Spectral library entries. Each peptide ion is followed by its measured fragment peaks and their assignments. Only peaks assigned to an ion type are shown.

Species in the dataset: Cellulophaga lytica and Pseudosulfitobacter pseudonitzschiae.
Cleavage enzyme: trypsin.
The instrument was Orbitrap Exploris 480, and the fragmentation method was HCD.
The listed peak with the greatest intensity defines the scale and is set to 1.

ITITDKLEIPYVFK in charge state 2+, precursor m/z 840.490
120.081|0.27 = immonium F
129.102|0.48 = y1-H2O+
130.087|0.14 = y1-NH3+
136.076|0.14 = immonium Y
147.113|0.30 = y1+
187.144|0.50 = a2+
197.128|0.18 = b2-H2O+
215.139|0.58 = b2+
261.124|0.14 = int. PY
294.182|0.66 = y2+
310.214|0.23 = b3-H2O+
360.190|0.16 = int. PYV
371.229|0.13 = int. KLE
393.249|0.25 = y3+
544.299|0.12 = b5+
562.833|0.14 = b10++
653.366|1.00 = y5+
672.396|0.16 = b6+
676.878|0.25 = y11++
733.424|0.31 = y12++
766.455|0.20 = y6+
783.947|0.32 = y13++
785.475|0.20 = b7+
895.495|0.38 = y7+
914.520|0.38 = b8+
1008.580|0.54 = y8+
1027.609|0.55 = b9+
1136.685|0.25 = y9+
1251.701|0.26 = y10+
1352.749|0.33 = y11+
1465.819|0.14 = y12+
Estimated confidence: almost certain, 99%

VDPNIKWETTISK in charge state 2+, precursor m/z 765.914
129.102|0.07 = y1-H2O+
130.086|0.02 = y1-NH3+
147.113|0.06 = y1+
184.109|0.01 = int. PN-CO
187.108|0.02 = a2+
187.145|0.01 = int. TI-CO
212.103|0.14 = int. PN
215.102|0.03 = b2+
215.140|0.01 = int. TI
216.135|0.03 = y2-H2O+
234.145|0.13 = y2+
325.188|0.08 = b6-H2O++
327.128|0.02 = int. DPN
347.229|0.03 = y3+
426.198|0.04 = b4+
440.216|0.02 = int. DPNI
448.275|0.02 = y4+
453.283|0.03 = int. PNIK
511.288|0.01 = a5+
539.283|0.05 = b5+
549.327|0.03 = y5+
610.340|0.04 = y10++
639.360|0.01 = int. PNIKW
649.860|0.04 = y11-H2O++
650.354|0.07 = b6-NH3+
658.865|1.00 = y11++
678.369|0.05 = y6+
707.870|0.02 = y12-NH3++
716.378|0.08 = y12++
768.408|0.02 = int. PNIKWE
864.447|0.17 = y7+
974.531|0.01 = y8-H2O+
982.498|0.01 = b8+
992.542|0.18 = y8+
1105.625|0.06 = y9+
1184.604|0.02 = b10+
1219.671|0.03 = y10+
1316.724|0.04 = y11+
Estimated confidence: almost certain, 99%

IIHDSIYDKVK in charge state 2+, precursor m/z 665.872
110.071|0.23 = immonium H
129.102|0.45 = y1-H2O+
130.086|0.07 = y1-NH3+
136.076|0.08 = immonium Y
147.113|0.21 = y1+
199.181|0.54 = a2+
227.175|0.21 = b2+
244.131|0.05 = int. DK
246.182|0.12 = y2+
251.152|0.05 = int. IH
253.093|0.11 = int. HD
364.235|0.16 = b3+
374.275|0.14 = y3+
489.302|0.05 = y4+
543.786|0.14 = y9-H2O++
552.789|1.00 = y9++
609.336|0.17 = y10++
652.370|0.09 = y5+
661.375|0.04 = b6-H2O+
679.377|0.06 = b6+
852.483|0.15 = y7+
967.510|0.28 = y8+
1184.650|0.06 = b10+
Estimated confidence: almost certain, 99%